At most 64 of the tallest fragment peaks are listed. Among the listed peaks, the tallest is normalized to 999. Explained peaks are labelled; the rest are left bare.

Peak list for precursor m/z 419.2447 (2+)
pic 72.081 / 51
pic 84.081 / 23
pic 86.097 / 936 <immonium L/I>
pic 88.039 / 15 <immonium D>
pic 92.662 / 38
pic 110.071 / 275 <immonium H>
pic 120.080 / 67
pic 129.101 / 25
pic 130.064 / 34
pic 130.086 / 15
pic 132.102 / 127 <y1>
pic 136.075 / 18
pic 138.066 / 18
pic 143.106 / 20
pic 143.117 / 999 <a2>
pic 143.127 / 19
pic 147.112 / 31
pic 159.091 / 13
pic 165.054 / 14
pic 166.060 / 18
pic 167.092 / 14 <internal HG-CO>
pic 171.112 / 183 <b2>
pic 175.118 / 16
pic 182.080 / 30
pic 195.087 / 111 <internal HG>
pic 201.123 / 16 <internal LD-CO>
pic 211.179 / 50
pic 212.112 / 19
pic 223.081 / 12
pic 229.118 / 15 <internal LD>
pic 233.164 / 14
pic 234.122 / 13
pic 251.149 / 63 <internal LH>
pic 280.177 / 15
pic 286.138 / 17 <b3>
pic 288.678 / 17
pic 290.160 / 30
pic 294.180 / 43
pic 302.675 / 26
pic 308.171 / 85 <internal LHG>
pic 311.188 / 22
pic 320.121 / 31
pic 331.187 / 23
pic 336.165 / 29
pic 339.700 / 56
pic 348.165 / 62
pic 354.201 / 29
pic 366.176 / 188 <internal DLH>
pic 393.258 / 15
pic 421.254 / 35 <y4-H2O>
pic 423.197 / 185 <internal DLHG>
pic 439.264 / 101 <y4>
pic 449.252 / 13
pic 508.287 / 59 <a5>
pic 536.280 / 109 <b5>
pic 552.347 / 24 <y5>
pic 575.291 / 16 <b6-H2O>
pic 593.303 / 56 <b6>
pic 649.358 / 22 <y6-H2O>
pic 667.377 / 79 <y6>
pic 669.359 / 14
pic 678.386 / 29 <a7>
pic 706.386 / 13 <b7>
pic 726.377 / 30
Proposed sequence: GLDLHGLL
Chance of being right: 99%
Alternatives: none
Chemical formula: C38H64N10O11
Calculated monoisotopic mass: 836.4756 Da
Matched intensity: 79%
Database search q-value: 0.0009
From protein: Ly6/PLAUR domain-containing protein 3 (LYPD3, O95274)
Position in protein: 93-100
Taxon: Homo sapiens
Precursor neutral mass: 836.475 Da
Cleavage: one end was not made by the enzyme

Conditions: The sample under study is from Homo sapiens. The sample: material: saliva. The digest was prepared with trypsin. Fragmentation by HCD; spectra measured on Q Exactive.